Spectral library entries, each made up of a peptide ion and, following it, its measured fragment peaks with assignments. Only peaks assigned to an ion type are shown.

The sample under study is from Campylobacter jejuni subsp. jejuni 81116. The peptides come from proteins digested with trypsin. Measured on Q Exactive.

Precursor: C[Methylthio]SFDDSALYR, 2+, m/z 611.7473
120.08,1.00 <F immonium>; 122.01,0.08 <a1>; 136.08,0.19 <Y immonium>; 175.12,0.27 <y1>; 209.04,0.16 <a2>;
321.15,0.07 <y2-NH3>; 378.13,0.03 <internal-FDD>; 434.24,0.03 <y3-NH3>; 451.26,0.08 <y3>; 522.30,0.08 <y4>;
609.34,0.29 <y5>; 724.36,0.29 <y6>; 821.38,0.05 <y7-H2O>; 839.39,0.39 <y7>; 986.46,0.19 <y8>;
1073.49,0.06 <y9>
Confidence in the match: 0.99

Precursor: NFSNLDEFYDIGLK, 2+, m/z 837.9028
102.05,0.04 <E immonium>; 120.08,0.97 <F immonium>; 136.07,0.20 <Y immonium>; 147.11,0.24 <y1>; 202.08,0.17 <internal-SN>;
234.12,1.00 <a2>; 262.12,0.54 <b2>; 279.10,0.05 <internal-YD>; 286.14,0.06 <internal-DIG>; 311.14,0.02 <internal-FY>;
317.22,0.38 <y3>; 331.14,0.19 <b3-H2O>; 349.15,0.12 <b3>; 392.14,0.08 <internal-DEF>; 426.17,0.10 <internal-FYD>;
430.30,0.37 <y4>; 545.33,0.21 <y5>; 555.21,0.05 <internal-DEFY>; 559.24,0.06 <b5-NH3>; 576.28,0.08 <b5>;
708.39,0.22 <y6>; 855.46,0.21 <y7>; 966.48,0.06 <y8-H2O>; 984.51,0.20 <y8>; 1099.53,0.43 <y9>;
1212.62,0.17 <y10>; 1326.66,0.13 <y11>; 1413.69,0.30 <y12>
Confidence in the match: 0.99

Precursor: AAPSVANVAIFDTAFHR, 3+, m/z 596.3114
110.07,0.41 <H immonium>; 115.09,0.28 <a2>; 120.08,1.00 <F immonium>; 175.12,0.27 <y1>; 284.16,0.10 <internal-PSV>;
285.15,0.18 <internal-VAN>; 312.18,0.05 <y2>; 447.22,0.06 <y7^2>; 459.25,0.14 <y3>; 469.24,0.17 <internal-PSVAN>;
530.28,0.12 <y4>; 568.31,0.21 <internal-PSVANV>; 631.33,0.41 <y5>; 746.36,0.34 <y6>; 893.43,0.54 <y7>;
1006.51,0.30 <y8>; 1077.55,0.31 <y9>
Confidence in the match: 0.99

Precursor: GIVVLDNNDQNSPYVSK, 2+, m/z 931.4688
129.10,0.34 <y1-H2O>; 136.08,0.13 <Y immonium>; 143.12,0.35 <a2>; 234.14,0.44 <y2>; 270.18,1.00 <b3>;
333.21,0.17 <y3>; 369.25,0.21 <b4>; 478.27,0.06 <y4-H2O>; 496.28,0.07 <y4>; 593.33,0.55 <y5>;
922.46,0.14 <y8>; 1151.53,0.15 <y10>; 1265.58,0.23 <y11>; 1380.59,0.33 <y12>; 1493.67,0.29 <y13>
Confidence in the match: 0.99